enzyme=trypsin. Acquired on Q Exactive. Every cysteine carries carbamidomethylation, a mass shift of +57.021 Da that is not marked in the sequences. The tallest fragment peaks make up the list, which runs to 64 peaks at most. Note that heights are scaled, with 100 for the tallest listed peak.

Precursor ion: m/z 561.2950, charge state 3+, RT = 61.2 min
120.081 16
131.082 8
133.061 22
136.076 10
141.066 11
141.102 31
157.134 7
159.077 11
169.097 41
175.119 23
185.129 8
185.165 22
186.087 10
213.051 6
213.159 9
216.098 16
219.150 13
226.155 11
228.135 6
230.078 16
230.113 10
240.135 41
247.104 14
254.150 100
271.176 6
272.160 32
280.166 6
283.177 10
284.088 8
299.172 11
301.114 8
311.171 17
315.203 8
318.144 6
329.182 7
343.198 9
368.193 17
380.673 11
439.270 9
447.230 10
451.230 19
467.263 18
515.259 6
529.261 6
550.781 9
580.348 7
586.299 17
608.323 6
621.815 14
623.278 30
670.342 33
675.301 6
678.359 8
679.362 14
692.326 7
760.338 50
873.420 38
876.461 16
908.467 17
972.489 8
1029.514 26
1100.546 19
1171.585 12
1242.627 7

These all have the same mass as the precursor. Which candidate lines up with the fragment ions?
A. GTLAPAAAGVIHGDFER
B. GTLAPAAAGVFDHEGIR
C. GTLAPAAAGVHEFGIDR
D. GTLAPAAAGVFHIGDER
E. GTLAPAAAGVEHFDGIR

Option A: GTLAPAAAGVIHGDFER. A count of matched b and y ions gives 19 for A, 15 for B, 15 for C, 15 for D and 15 for E.

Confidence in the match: 0.99
Marked peaks: 120.081 imm. F, 131.082 a2, 141.066 b2-H2O, 141.102 internal AP-CO, 157.134 internal LA-CO, 159.077 b2, 169.097 internal AP, 175.119 y1, 185.129 internal LA, 185.165 internal VI-CO, 213.159 internal VI, 228.135 internal AGV, 240.135 internal APA, 254.150 b3-H2O, 272.160 b3, 299.172 internal AAGV, 311.171 internal APAA, 315.203 a4, 343.198 b4, 368.193 internal PAAAG, 380.673 y6++, 451.230 y3, 467.263 internal PAAAGV, 515.259 y9++, 550.781 y10++, 586.299 y11++, 621.815 y12++, 623.278 y5, 670.342 y13++, 760.338 y6, 873.420 y7, 972.489 y8, 1029.514 y9, 1100.546 y10, 1171.585 y11, 1242.627 y12